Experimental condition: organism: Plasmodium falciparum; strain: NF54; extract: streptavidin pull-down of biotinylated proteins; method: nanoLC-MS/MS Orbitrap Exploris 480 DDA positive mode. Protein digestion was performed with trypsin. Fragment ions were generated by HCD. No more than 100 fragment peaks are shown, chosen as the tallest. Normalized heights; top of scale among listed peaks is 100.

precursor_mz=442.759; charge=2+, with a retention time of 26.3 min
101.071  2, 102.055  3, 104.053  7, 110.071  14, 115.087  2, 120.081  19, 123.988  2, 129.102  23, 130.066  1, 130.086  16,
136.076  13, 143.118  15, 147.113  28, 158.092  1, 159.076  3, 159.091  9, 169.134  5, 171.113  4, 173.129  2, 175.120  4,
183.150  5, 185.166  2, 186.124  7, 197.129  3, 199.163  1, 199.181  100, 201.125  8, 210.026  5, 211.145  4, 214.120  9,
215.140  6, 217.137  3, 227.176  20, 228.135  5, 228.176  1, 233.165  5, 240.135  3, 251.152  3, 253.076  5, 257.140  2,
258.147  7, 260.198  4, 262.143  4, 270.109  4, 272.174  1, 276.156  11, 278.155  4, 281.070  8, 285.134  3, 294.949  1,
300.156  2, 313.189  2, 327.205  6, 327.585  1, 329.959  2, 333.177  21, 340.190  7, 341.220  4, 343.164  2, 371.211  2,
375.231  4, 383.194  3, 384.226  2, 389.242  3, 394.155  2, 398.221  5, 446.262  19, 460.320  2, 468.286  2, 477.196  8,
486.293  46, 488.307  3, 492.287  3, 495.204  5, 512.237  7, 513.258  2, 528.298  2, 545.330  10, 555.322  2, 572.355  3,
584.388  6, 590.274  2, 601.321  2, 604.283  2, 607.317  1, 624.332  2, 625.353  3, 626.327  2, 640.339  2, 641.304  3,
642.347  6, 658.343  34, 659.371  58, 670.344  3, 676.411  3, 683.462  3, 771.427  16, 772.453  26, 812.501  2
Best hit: LLGDPLEK [firm]
PTMs: none | Chemical formula: C40H69N9O13 | Explained intensity: 42% | Bonds covered: 7 of 7 | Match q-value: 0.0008
Peak identities: 102.055 is immonium E; 129.102 is y1-H2O; 130.086 is y1-NH3; 147.113 is y1; 199.181 is a2; 227.176 is b2; 258.147 is y2-H2O; 270.109 is internal-GDP; 276.156 is y2; 340.190 is internal-PLE; 383.194 is internal-LGDP; 389.242 is y3; 468.286 is y4-H2O; 486.293 is y4; 601.321 is y5; 658.343 is y6; 771.427 is y7
Likely also present: GIVGDAEVALKPR, 3+, precursor 442.26. Ions: 171.113 is b2; 175.120 is y1; 272.174 is y2; 327.205 is b4; 584.388 is y5; 683.462 is y6; 812.501 is y7